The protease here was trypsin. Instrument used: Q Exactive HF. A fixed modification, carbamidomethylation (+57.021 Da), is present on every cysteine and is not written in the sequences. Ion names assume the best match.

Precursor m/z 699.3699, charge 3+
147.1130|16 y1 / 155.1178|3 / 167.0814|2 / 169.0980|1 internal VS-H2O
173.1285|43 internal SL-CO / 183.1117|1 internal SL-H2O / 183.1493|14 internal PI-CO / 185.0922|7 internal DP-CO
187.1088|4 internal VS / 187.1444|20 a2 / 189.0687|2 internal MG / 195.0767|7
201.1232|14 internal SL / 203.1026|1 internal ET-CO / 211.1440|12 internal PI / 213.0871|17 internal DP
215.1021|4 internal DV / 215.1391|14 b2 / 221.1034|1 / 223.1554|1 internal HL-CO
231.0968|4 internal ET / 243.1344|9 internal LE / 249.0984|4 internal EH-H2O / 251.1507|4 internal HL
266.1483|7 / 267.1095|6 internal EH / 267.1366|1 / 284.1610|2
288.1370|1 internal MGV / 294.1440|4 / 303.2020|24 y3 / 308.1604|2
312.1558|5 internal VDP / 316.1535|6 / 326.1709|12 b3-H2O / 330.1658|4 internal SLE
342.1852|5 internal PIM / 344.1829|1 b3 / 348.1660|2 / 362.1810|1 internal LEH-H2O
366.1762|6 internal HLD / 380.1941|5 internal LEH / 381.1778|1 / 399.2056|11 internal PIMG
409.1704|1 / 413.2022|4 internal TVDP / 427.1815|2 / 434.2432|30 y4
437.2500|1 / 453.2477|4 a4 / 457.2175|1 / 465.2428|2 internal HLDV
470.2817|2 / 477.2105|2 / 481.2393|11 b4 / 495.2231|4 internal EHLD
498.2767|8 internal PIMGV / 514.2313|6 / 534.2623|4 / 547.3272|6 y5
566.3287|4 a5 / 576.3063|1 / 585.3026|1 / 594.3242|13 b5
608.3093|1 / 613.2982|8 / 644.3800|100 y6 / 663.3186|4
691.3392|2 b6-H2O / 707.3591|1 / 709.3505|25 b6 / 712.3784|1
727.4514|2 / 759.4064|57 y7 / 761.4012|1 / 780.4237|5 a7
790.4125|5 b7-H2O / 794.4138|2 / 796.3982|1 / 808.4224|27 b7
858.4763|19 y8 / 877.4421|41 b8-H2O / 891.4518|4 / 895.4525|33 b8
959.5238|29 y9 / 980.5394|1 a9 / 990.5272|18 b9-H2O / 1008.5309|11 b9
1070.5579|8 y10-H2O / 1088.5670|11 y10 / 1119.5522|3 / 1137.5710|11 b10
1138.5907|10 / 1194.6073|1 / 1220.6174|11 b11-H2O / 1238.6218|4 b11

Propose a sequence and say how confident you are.
TLEHLDVSLETVDPIMGVK
Certainty: 99%
Close rivals: -

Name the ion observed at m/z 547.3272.
Ion: y5. m/z: 547.3272. Corresponds to the last 5 residues (IMGVK), charge 1+.

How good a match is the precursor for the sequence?
Error in ppm: +0.4 (calculated m/z 699.3696).